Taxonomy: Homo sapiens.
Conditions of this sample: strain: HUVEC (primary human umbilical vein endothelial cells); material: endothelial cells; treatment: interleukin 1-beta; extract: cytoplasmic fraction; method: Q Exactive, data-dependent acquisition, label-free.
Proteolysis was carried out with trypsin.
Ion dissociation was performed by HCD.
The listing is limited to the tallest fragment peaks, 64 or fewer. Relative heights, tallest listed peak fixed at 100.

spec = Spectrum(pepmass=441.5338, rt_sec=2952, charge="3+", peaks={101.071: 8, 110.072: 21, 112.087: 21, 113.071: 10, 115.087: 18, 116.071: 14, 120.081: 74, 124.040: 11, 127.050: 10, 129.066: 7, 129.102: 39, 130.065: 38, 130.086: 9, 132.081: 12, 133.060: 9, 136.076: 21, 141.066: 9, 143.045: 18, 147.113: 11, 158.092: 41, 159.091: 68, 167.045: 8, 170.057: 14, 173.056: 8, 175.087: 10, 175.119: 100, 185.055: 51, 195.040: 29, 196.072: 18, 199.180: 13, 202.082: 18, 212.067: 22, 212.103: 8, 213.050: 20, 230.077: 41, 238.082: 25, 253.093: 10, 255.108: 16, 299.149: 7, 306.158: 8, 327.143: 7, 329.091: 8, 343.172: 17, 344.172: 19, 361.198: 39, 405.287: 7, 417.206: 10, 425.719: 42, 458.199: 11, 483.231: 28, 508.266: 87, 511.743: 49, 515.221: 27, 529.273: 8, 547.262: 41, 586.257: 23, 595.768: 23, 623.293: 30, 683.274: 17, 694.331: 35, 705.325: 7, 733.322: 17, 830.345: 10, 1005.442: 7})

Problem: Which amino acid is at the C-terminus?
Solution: R (arginine).

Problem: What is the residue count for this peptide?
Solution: Length: 11 residues.

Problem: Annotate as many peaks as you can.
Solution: 101.07 = int. AG-CO, 112.09 = R-NH3 immonium, 120.08 = F immonium, 129.07 = int. AG, 158.09 = y1-NH3, 159.09 = W immonium, 173.06 = int. GD, 175.12 = y1, 202.08 = a2, 212.07 = b2-H2O, 213.05 = b2-NH3, 230.08 = b2, 343.17 = int. DRA, 344.17 = y2-NH3, 361.20 = y2, 417.21 = y6-NH3++, 425.72 = y6++, 458.20 = int. DRAD, 483.23 = y7++, 508.27 = y3, 511.74 = y8++, 547.26 = y9++, 595.77 = y10-NH3++, 623.29 = y4, 683.27 = b7-NH3, 694.33 = y5

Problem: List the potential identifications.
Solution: DNAGDRADFWR - 99%

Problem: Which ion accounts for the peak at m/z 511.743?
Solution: m/z 511.743 is labelled y8++, which refers to the last 8 residues (GDRADFWR), charge 2+.

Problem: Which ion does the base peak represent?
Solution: That's y1 at m/z 175.119, in other words the last residue (R), charge 1+.